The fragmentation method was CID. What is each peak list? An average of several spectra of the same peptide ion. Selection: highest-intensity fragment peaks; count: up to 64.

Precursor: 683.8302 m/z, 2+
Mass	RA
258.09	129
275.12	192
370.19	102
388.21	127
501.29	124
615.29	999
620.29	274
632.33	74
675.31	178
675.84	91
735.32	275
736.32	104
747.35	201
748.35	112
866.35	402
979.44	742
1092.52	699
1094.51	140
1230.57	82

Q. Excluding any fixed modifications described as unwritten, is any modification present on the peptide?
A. No modification to report.

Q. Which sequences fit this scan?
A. {"HHILMDSSSSPR": 0.99}

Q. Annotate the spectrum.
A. {"b(2)": 275.12, "b(3)-H2O": 370.19, "b(3)": 388.21, "b(4)": 501.29, "y(11)^2": 615.29, "y(6)": 620.29, "b(5)": 632.33, "precursor-NH3^2": 675.31, "y(7)": 735.32, "y(7)+i": 736.32, "b(6)": 747.35, "b(6)+i": 748.35, "y(8)": 866.35, "y(9)": 979.44, "y(10)": 1092.52}

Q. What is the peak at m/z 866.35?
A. The peak at m/z 866.35 belongs to y(8), i.e. the last 8 residues (MDSSSSPR), charge 1+.